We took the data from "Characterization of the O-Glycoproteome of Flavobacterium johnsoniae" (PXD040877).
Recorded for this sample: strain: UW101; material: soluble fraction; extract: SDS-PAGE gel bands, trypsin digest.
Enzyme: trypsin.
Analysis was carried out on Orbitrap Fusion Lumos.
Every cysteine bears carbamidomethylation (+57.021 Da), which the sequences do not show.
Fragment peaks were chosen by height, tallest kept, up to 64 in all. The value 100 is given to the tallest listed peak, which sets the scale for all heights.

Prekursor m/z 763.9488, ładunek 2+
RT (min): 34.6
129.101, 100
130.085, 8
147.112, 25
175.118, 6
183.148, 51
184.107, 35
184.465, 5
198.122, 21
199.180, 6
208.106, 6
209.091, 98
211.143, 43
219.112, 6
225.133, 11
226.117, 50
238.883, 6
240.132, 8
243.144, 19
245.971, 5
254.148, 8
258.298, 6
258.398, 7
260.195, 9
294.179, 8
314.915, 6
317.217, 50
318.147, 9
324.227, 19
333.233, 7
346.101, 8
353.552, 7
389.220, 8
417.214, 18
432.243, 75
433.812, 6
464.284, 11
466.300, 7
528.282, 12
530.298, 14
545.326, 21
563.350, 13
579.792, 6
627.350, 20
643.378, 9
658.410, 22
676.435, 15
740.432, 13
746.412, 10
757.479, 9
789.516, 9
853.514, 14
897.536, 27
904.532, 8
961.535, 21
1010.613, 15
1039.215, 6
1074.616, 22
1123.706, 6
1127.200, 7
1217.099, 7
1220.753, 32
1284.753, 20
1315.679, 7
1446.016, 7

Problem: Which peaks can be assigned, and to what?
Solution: 147.112 (y1), 260.195 (y2), 317.217 (y3), 432.243 (y4), 545.326 (y5), 658.410 (y6), 757.479 (y7), 961.535 (y9), 1074.616 (y10), 1284.753 (y12), 243.144 (b2), 129.101 (y1-H2O), 130.085 (y1-NH3), 897.536 (y9-CH4SO), 1010.613 (y10-CH4SO), 1123.706 (y11-CH4SO), 1220.753 (y12-CH4SO), 225.133 (b2-H2O), 226.117 (b2-NH3), 318.147 (LGM[Oxidation] internal), 324.227 (PIL internal), 417.214 (LGM[Oxidation]V internal), 528.282 (PILGM[Oxidation] internal), 627.350 (PILGM[Oxidation]V internal)

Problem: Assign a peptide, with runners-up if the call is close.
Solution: NKPILGM[Oxidation]VIIN[Deamidated]GLK, very high, 99%

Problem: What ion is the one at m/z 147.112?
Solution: The peak at m/z 147.112 belongs to y1, i.e. the last residue (K), charge 1+.

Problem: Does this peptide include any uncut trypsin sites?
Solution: None present.

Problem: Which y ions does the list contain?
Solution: y1, y2, y3, y4, y5, y6, y7, y9, y10 and y12.

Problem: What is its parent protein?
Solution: DUF2147 domain-containing protein (Fjoh_3486, A5FE62), residues 75 to 88.